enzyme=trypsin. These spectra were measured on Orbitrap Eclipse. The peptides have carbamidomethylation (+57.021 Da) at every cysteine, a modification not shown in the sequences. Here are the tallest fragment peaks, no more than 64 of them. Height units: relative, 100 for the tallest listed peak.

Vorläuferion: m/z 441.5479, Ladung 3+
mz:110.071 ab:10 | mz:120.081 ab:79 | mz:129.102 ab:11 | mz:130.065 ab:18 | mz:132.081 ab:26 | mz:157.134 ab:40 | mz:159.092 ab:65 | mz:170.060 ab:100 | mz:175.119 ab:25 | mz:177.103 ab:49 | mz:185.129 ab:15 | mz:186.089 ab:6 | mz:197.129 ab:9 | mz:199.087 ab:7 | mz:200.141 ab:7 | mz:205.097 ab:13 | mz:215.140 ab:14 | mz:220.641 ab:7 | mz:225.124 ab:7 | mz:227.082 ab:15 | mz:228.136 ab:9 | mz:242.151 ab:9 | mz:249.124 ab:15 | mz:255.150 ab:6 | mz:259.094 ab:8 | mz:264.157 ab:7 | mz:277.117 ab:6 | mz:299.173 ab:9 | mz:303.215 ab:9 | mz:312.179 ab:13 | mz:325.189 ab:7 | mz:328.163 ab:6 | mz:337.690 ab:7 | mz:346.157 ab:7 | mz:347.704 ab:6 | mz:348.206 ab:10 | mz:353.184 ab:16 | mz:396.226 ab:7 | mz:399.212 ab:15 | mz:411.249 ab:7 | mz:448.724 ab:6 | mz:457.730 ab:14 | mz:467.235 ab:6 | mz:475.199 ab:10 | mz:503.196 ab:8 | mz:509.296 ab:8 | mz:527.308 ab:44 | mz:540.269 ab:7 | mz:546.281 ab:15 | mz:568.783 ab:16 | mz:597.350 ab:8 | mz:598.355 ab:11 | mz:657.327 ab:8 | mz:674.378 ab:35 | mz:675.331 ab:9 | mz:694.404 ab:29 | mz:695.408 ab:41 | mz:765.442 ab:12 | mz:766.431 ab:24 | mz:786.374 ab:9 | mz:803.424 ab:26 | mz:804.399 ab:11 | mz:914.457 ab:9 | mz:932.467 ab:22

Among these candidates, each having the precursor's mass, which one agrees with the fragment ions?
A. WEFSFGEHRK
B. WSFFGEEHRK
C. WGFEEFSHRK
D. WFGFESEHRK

Option C. b and y ions matched in the spectrum: 3 for A, 3 for B, 10 for C and 4 for D.

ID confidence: 99%
Fragment annotation: 303.215 y2 | 220.641 y3^2 | 527.308 y4 | 264.157 y4^2 | 674.378 y5 | 337.690 y5^2 | 803.424 y6 | 932.467 y7 | 540.269 y8^2 | 568.783 y9^2 | 129.102 y1-H2O | 509.296 y4-H2O | 255.150 y4-H2O^2 | 914.457 y7-H2O | 457.730 y7-H2O^2 | 110.071 Imm-H | 120.081 Imm-F | 159.092 Imm-W
Likely also present: ALELQAPSVVHR [z=3] - 175.119 y1 | 185.129 b2 | 312.179 y2 | 411.249 y3 | 597.350 y5 | 694.404 y6 | 765.442 y7